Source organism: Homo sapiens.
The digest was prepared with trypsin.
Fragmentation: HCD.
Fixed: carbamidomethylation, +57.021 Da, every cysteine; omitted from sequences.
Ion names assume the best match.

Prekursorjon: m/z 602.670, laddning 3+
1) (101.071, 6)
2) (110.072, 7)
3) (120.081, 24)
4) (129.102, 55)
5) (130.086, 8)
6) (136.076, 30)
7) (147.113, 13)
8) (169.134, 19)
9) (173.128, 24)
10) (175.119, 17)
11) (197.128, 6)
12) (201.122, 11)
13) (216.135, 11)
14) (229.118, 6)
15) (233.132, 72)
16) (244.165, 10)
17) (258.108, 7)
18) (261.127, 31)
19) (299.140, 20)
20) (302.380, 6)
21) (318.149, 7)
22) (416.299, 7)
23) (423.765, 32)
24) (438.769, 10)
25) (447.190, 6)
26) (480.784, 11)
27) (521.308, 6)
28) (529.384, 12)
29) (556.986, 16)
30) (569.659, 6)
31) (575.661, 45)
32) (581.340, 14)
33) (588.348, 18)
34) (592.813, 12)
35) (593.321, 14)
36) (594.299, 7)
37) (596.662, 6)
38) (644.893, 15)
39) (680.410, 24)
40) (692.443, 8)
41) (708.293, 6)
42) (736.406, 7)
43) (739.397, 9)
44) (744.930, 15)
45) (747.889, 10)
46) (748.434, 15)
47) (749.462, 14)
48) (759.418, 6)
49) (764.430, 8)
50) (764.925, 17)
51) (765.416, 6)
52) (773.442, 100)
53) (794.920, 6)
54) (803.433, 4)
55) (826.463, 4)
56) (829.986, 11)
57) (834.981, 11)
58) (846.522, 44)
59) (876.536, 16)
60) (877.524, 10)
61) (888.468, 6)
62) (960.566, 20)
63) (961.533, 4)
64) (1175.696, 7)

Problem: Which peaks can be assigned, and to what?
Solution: y1 +R = 175.119, y3 +KL = 416.299, y4 +I = 529.384, y5 +Y = 692.443, y6 +G = 749.462, y7 +P = 846.522, y7++ = 423.765, y8 +N = 960.566, y8++ = 480.784, y10 +SK = 1175.696, y10++ = 588.348, y11++ +L = 644.893, y12++ +A = 680.410, y13++ +E = 744.930, y14++ +G = 773.442, y15++ +L = 829.986, b2 +M(+15.99)L = 261.127, b3 +G = 318.149, b4 +E = 447.190, y14-H2O++ = 764.430, y14-NH3++ = 764.925, b2-CH4SO = 197.128, a2 = 233.132, p-CH4SO+++ = 581.340, p-H2O+++ = 596.662, int. LS-CO = 173.128, int. LS = 201.122, int. SK = 216.135, int. GEA = 258.108, imm(Y) = 136.076

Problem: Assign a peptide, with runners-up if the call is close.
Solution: M(+15.99)LGEALSKNPGYIKLR
How sure: 0.99